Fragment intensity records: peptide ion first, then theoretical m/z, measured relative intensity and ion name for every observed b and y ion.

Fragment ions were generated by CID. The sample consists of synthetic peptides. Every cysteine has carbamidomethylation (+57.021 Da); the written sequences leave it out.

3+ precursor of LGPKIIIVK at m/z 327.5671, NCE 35
(147.113 5) = y1
(171.113 16) = b2
(180.136 6) = y3^2+
(236.678 7) = y4^2+
(246.181 16) = y2
(255.176 3) = b5^2+
(293.220 7) = y5^2+
(311.718 20) = b6^2+
(359.265 54) = y3
(368.260 8) = b7^2+
(396.261 6) = b4
(405.794 100) = y7^2+
(417.794 17) = b8^2+
(434.305 46) = y8^2+
(472.349 9) = y4
(509.345 19) = b5
(585.433 1) = y5
(622.429 11) = b6

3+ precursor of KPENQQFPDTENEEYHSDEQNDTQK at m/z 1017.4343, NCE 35
(355.198 6) = b3
(363.182 4) = b6^2+
(376.219 32) = y3
(469.241 10) = b4
(489.212 2) = y8^2+
(491.246 10) = y4
(593.280 4) = b10^2+
(597.299 16) = b5
(601.258 20) = y10^2+
(605.289 18) = y5
(657.802 6) = b11^2+
(682.789 22) = y11^2+
(714.823 12) = b12^2+
(725.358 22) = b6
(733.348 12) = y6
(747.311 18) = y12^2+
(779.344 6) = b13^2+
(811.832 8) = y13^2+
(843.866 8) = b14^2+
(862.390 42) = y7
(868.853 34) = y14^2+
(872.426 82) = b7
(925.397 16) = b15^2+
(933.375 8) = y15^2+
(969.479 8) = b8
(977.417 50) = y8
(983.898 46) = y16^2+
(993.927 34) = b16^2+
(1037.443 16) = b17^2+
(1041.412 2) = y17^2+
(1064.449 100) = y9
(1084.506 46) = b9
(1089.938 90) = y18^2+
(1094.956 22) = b18^2+
(1159.478 26) = b19^2+
(1163.473 40) = y19^2+
(1185.553 12) = b10
(1201.508 52) = y10
(1223.507 10) = b20^2+
(1227.502 4) = y20^2+
(1314.596 14) = b11
(1338.042 58) = b22^2+
(1348.553 30) = y22^2+
(1364.571 24) = y11
(1388.566 18) = b23^2+
(1413.074 16) = y23^2+
(1428.639 6) = b12
(1452.595 22) = b24^2+
(1493.614 8) = y12
(1557.682 8) = b13
(1622.656 4) = y13
(1686.724 8) = b14
(1736.699 4) = y14
(1849.787 8) = b15

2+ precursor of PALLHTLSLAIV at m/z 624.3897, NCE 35
(231.170 4) = y2
(302.207 1) = y3
(415.292 1) = y4
(473.790 8) = b9^2+
(483.803 2) = y9^2+
(502.324 3) = y5
(509.308 100) = b10^2+
(532.324 3) = b5
(565.850 88) = b11^2+
(575.863 3) = y11^2+
(615.408 7) = y6
(716.455 1) = y7
(746.456 6) = b7
(833.488 2) = b8
(946.572 7) = b9
(1017.609 35) = b10
(1130.693 2) = b11

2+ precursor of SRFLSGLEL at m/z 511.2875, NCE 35
(244.140 7) = b2
(261.145 16) = y2
(374.229 2) = y3
(381.219 10) = b7^2+
(391.209 1) = b3
(431.250 26) = y4
(445.740 100) = b8^2+
(504.293 17) = b4
(518.282 4) = y5
(591.325 10) = b5
(631.366 1) = y6
(648.346 4) = b6
(761.430 58) = b7
(778.435 7) = y7
(890.473 57) = b8

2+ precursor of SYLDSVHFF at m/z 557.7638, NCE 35
(166.086 12) = y1
(251.103 45) = b2
(275.145 2) = y4^2+
(313.155 30) = y2
(318.661 5) = y5^2+
(364.187 27) = b3
(401.690 7) = b7^2+
(432.716 9) = y7^2+
(450.214 17) = y3
(475.224 33) = b8^2+
(479.214 18) = b4
(514.248 10) = y8^2+
(549.282 54) = y4
(566.246 3) = b5
(636.314 18) = y5
(665.314 7) = b6
(751.341 54) = y6
(802.373 21) = b7
(864.425 100) = y7
(949.441 26) = b8